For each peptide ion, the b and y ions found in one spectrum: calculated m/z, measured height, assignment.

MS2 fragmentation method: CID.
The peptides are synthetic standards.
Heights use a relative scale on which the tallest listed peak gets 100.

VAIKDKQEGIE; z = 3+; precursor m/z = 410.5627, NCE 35
- 148.0604 ... 27 [y1]
- 171.1128 ... 19 [b2]
- 261.1445 ... 6 [y2]
- 264.1630 ... 2 [b5++]
- 284.1969 ... 3 [b3]
- 318.1660 ... 4 [y3]
- 352.1847 ... 18 [y6++]
- 392.2398 ... 7 [b7++]
- 447.2086 ... 4 [y4]
- 456.7611 ... 12 [b8++]
- 473.7456 ... 4 [y8++]
- 485.2718 ... 5 [b9++]
- 527.3188 ... 4 [b5]
- 530.2877 ... 93 [y9++]
- 541.8138 ... 60 [b10++]
- 565.8062 ... 100 [y10++]
- 655.4138 ... 3 [b6]
- 912.5149 ... 8 [b8]

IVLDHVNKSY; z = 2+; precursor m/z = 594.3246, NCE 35
- 182.0812 ... 5 [y1]
- 213.1598 ... 14 [b2]
- 269.1132 ... 15 [y2]
- 326.2438 ... 3 [b3]
- 374.1928 ... 6 [y6++]
- 396.2242 ... 2 [b7++]
- 397.2082 ... 12 [y3]
- 431.7063 ... 9 [y7++]
- 441.2708 ... 7 [b4]
- 460.2716 ... 13 [b8++]
- 488.2484 ... 48 [y8++]
- 503.7876 ... 100 [b9++]
- 511.2511 ... 13 [y4]
- 537.7825 ... 22 [y9++]
- 578.3297 ... 9 [b5]
- 610.3195 ... 7 [y5]
- 677.3981 ... 20 [b6]
- 747.3784 ... 22 [y6]
- 791.4410 ... 16 [b7]
- 862.4053 ... 20 [y7]
- 919.5359 ... 36 [b8]
- 975.4894 ... 34 [y8]
- 1006.5680 ... 6 [b9]
- 1074.5579 ... 2 [y9]

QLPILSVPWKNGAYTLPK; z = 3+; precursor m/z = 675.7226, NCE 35
- 242.1499 ... 3 [b2]
- 244.1656 ... 1 [y2]
- 496.2822 ... 1 [y9++]
- 621.3607 ... 2 [y5]
- 637.8482 ... 13 [y11++]
- 638.8743 ... 3 [b11++]
- 667.3850 ... 2 [b12++]
- 687.3824 ... 4 [y12++]
- 730.8984 ... 22 [y13++]
- 749.4192 ... 1 [y7]
- 787.4405 ... 9 [y14++]
- 834.9590 ... 2 [b15++]
- 843.9825 ... 1 [y15++]
- 863.4622 ... 2 [y8]
- 892.5089 ... 100 [y16++]

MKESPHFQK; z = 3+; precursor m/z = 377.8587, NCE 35
- 130.5750 ... 6 [b2++]
- 147.1128 ... 5 [y1]
- 195.0963 ... 2 [b3++]
- 260.1427 ... 8 [b2]
- 275.1714 ... 2 [y2]
- 280.1530 ... 7 [y4++]
- 328.6794 ... 12 [y5++]
- 355.6682 ... 12 [b6++]
- 372.1954 ... 100 [y6++]
- 389.1853 ... 5 [b3]
- 422.2398 ... 19 [y3]
- 429.2024 ... 7 [b7++]
- 436.7167 ... 57 [y7++]
- 476.2173 ... 2 [b4]
- 493.2317 ... 24 [b8++]
- 500.7642 ... 90 [y8++]
- 559.2987 ... 6 [y4]
- 656.3515 ... 6 [y5]
- 710.3290 ... 2 [b6]
- 743.3835 ... 4 [y6]
- 872.4261 ... 4 [y7]

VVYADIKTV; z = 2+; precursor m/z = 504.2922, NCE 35
- 199.1441 ... 29 [b2]
- 219.1339 ... 11 [y2]
- 347.2289 ... 7 [y3]
- 362.2074 ... 9 [b3]
- 405.2238 ... 29 [y7++]
- 433.2445 ... 8 [b4]
- 445.7527 ... 5 [b8++]
- 454.7580 ... 2 [y8++]
- 460.3130 ... 7 [y4]
- 548.2715 ... 5 [b5]
- 575.3399 ... 15 [y5]
- 646.3770 ... 18 [y6]
- 661.3555 ... 12 [b6]
- 789.4505 ... 13 [b7]
- 809.4404 ... 100 [y7]
- 890.4982 ... 10 [b8]
- 908.5088 ... 2 [y8]

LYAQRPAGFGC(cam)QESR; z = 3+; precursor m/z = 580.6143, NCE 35
- 277.1547 ... 6 [b2]
- 348.1918 ... 1 [b3]
- 442.1900 ... 1 [y7++]
- 476.2504 ... 1 [b4]
- 502.7693 ... 2 [b9++]
- 506.2193 ... 1 [y9++]
- 519.2521 ... 2 [y4]
- 531.2800 ... 2 [b10++]
- 554.7457 ... 5 [y10++]
- 632.3515 ... 4 [b5]
- 675.3246 ... 1 [b12++]
- 679.2828 ... 2 [y5]
- 696.8255 ... 11 [y12++]
- 732.3441 ... 100 [y13++]
- 736.3043 ... 3 [y6]
- 739.8459 ... 2 [b13++]
- 813.8757 ... 13 [y14++]

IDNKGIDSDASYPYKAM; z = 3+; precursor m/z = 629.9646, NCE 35
- 221.0954 ... 2 [y2]
- 229.1183 ... 2 [b2]
- 264.6425 ... 2 [b5++]
- 305.1569 ... 12 [y5++]
- 343.1612 ... 2 [b3]
- 349.1904 ... 2 [y3]
- 378.6980 ... 4 [b7++]
- 386.6885 ... 8 [y6++]
- 430.2046 ... 2 [y7++]
- 465.7231 ... 2 [y8++]
- 471.2562 ... 1 [b4]
- 479.7274 ... 4 [b9++]
- 512.2537 ... 3 [y4]
- 515.2460 ... 9 [b10++]
- 528.2776 ... 2 [b5]
- 558.7620 ... 8 [b11++]
- 566.7526 ... 4 [y10++]
- 609.3065 ... 100 [y5]
- 624.2661 ... 9 [y11++]
- 640.2937 ... 10 [b12++]
- 641.3617 ... 4 [b6]
- 680.8081 ... 1 [y12++]
- 756.3887 ... 28 [b7]
- 770.3517 ... 3 [b14++]
- 772.3698 ... 15 [y6]
- 773.3663 ... 7 [y14++]
- 830.3878 ... 5 [y15++]
- 834.3992 ... 17 [b15++]
- 843.4207 ... 1 [b8]
- 859.4019 ... 10 [y7]
- 869.9178 ... 46 [b16++]
- 887.9012 ... 1 [y16++]
- 930.4390 ... 1 [y8]
- 958.4476 ... 2 [b9]
- 1029.4847 ... 4 [b10]
- 1116.5167 ... 5 [b11]
- 1279.5801 ... 5 [b12]

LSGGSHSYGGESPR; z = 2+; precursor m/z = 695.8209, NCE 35
- 272.1717 ... 9 [y2]
- 359.2037 ... 32 [y3]
- 402.1983 ... 3 [b5]
- 426.6960 ... 4 [y8++]
- 452.2014 ... 3 [b10++]
- 488.2463 ... 5 [y4]
- 495.2254 ... 29 [y9++]
- 539.2573 ... 44 [b6]
- 545.2678 ... 20 [y5]
- 567.2521 ... 15 [y11++]
- 595.7629 ... 91 [y12++]
- 602.2892 ... 56 [y6]
- 608.7651 ... 12 [b13++]
- 626.2892 ... 25 [b7]
- 639.2789 ... 53 [y13++]
- 765.3526 ... 61 [y7]
- 789.3526 ... 17 [b8]
- 846.3741 ... 9 [b9]
- 852.3846 ... 100 [y8]
- 903.3955 ... 4 [b10]
- 989.4435 ... 36 [y9]
- 1032.4381 ... 32 [b11]
- 1076.4756 ... 7 [y10]
- 1119.4701 ... 11 [b12]
- 1133.4971 ... 5 [y11]
- 1190.5184 ... 9 [y12]

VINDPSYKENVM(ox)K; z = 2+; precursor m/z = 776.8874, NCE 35
- 294.1482 ... 6 [y2]
- 327.2027 ... 3 [b3]
- 442.2296 ... 25 [b4]
- 507.2596 ... 9 [y4]
- 556.2762 ... 69 [y9++]
- 613.7897 ... 6 [y10++]
- 630.3170 ... 6 [b11++]
- 636.3021 ... 9 [y5]
- 670.8112 ... 44 [y11++]
- 727.3532 ... 12 [y12++]
- 764.3971 ... 9 [y6]
- 789.3777 ... 3 [b7]
- 927.4604 ... 3 [y7]
- 1014.4924 ... 6 [y8]
- 1046.5153 ... 9 [b9]
- 1111.5452 ... 100 [y9]
- 1160.5582 ... 6 [b10]
- 1226.5721 ... 9 [y10]
- 1259.6266 ... 19 [b11]
- 1340.6151 ... 12 [y11]
- 1406.6620 ... 6 [b12]

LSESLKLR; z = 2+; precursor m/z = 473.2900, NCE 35
- 175.1190 ... 8 [y1]
- 201.1234 ... 11 [b2]
- 288.2030 ... 14 [y2]
- 308.7107 ... 11 [y5++]
- 330.1660 ... 2 [b3]
- 373.2320 ... 37 [y6++]
- 416.2980 ... 100 [y3]
- 417.1980 ... 32 [b4]
- 529.3820 ... 14 [y4]
- 530.2820 ... 7 [b5]
- 616.4141 ... 40 [y5]
- 658.3770 ... 2 [b6]
- 745.4567 ... 32 [y6]
- 771.4611 ... 6 [b7]
- 832.4887 ... 14 [y7]

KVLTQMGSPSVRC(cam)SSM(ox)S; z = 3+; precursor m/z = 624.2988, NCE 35
- 253.0853 ... 9 [y2]
- 340.1173 ... 9 [y3]
- 341.2547 ... 7 [b3]
- 379.7151 ... 2 [b7++]
- 421.6784 ... 4 [y7++]
- 423.2311 ... 11 [b8++]
- 427.1493 ... 4 [y4]
- 442.3024 ... 7 [b4]
- 465.1944 ... 4 [y8++]
- 471.7575 ... 2 [b9++]
- 513.7208 ... 76 [y9++]
- 515.2735 ... 28 [b10++]
- 557.2368 ... 17 [y10++]
- 564.8077 ... 17 [b11++]
- 570.3610 ... 26 [b5]
- 585.7476 ... 13 [y11++]
- 587.1800 ... 15 [y5]
- 642.8583 ... 22 [b12++]
- 651.2678 ... 9 [y12++]
- 701.4014 ... 7 [b6]
- 715.2971 ... 7 [y13++]
- 722.8736 ... 22 [b13++]
- 743.2811 ... 17 [y6]
- 758.4229 ... 17 [b7]
- 765.8209 ... 13 [y14++]
- 766.3896 ... 70 [b14++]
- 809.9056 ... 100 [b15++]
- 822.3629 ... 26 [y15++]
- 842.3495 ... 9 [y7]
- 845.4550 ... 59 [b8]
- 871.8972 ... 20 [y16++]
- 883.4233 ... 80 [b16++]
- 929.3815 ... 7 [y8]
- 1026.4343 ... 13 [y9]
- 1029.5398 ... 4 [b10]

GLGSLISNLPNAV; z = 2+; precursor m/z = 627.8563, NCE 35
- 303.1663 ... 1 [y3]
- 315.1663 ... 3 [b4]
- 400.2191 ... 100 [y4]
- 428.2504 ... 6 [b5]
- 513.3031 ... 23 [y5]
- 541.3344 ... 74 [b6]
- 714.3781 ... 99 [y7]
- 742.4094 ... 12 [b8]
- 827.4622 ... 13 [y8]
- 855.4935 ... 94 [b9]
- 940.5462 ... 3 [y9]
- 952.5462 ... 3 [b10]
- 1066.5891 ... 10 [b11]
- 1137.6262 ... 10 [b12]